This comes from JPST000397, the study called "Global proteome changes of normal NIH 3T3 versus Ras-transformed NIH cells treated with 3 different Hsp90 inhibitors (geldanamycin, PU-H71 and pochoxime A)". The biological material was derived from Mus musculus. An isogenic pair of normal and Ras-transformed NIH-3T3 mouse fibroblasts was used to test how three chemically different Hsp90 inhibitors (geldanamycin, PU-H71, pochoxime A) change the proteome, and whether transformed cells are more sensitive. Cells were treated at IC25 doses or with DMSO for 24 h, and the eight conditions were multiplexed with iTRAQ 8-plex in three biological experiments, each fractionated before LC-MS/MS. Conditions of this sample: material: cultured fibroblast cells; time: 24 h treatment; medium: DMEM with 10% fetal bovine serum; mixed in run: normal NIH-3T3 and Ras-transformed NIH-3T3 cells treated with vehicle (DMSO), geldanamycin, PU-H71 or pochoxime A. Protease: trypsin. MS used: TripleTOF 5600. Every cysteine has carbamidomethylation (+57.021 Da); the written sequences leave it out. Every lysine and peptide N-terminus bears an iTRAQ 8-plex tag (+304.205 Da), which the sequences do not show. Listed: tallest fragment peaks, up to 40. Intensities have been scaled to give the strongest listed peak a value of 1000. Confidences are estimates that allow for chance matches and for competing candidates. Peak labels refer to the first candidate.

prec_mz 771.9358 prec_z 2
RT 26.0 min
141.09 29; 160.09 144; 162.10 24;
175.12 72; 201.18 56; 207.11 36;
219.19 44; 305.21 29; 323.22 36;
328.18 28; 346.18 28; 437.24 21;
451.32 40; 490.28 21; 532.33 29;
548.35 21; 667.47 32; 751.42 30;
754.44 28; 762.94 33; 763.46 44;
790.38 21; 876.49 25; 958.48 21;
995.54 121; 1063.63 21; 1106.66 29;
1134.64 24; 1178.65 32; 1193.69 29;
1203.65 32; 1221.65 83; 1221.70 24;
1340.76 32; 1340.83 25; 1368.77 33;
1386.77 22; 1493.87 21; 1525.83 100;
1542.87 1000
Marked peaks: 175.12 -> y1, 751.42 -> y7, 995.54 -> y9, 548.35 -> b2, 1063.63 -> b7, 1221.70 -> b9, 1368.77 -> b10, 876.49 -> b5-NH3, 762.94 -> parent-H2O++
Best hit: SRPFTVAASFR
Chance of being right: 99%
Mods: only the fixed ones
Monoisotopic mass: 1541.8621 Da
Error: -3.3 ppm
Explained intensity: 15%
Cleavages seen: 5 of 10
Source protein: LIM domain and actin-binding protein 1 (Lima1, Q9ERG0)
Protein positions: 586-596
Species: Mus musculus
Precursor neutral mass: 1541.857 Da
Residues whose order the peaks leave open: S1-R2, P3-F4, T5-A7, A8-S9